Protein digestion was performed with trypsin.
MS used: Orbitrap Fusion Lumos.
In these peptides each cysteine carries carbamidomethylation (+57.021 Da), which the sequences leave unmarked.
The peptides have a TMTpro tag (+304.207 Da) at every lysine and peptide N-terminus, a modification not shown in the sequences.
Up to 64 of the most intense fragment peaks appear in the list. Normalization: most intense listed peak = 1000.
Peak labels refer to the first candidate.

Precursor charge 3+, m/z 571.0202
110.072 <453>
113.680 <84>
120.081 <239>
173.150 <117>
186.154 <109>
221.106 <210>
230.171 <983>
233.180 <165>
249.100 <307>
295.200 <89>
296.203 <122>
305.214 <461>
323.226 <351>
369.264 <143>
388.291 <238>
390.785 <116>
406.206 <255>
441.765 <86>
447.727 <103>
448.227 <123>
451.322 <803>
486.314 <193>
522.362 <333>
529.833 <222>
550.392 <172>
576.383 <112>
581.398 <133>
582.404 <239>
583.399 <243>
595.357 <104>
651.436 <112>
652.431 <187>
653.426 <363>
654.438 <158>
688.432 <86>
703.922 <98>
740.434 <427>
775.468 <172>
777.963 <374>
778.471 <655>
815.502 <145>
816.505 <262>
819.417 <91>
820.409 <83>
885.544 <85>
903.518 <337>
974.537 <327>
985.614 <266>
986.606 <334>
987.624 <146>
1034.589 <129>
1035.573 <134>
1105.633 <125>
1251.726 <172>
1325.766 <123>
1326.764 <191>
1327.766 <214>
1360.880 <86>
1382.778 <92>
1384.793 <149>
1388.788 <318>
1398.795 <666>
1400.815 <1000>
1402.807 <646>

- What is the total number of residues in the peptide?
  It has 7 residues.

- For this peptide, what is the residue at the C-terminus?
  Lysine, K.

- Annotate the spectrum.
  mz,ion
451.322,y1 +K
522.362,y2 +A
740.434,y4 +SM
974.537,y6 +AY
369.264,b1++ +K
486.314,b3++ +AY
529.833,b4++ +S
595.357,b5++ +M
305.214,intact tag

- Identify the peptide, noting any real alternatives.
  #1 KAYSMAK, probability 99%

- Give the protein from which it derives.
  Profilin-2 (Pfn2, Q9JJV2), residues 127 to 133.

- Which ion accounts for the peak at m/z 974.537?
  The ion y6 gives the peak at m/z 974.537; it corresponds to the last 6 residues (AYSMAK), charge 1+.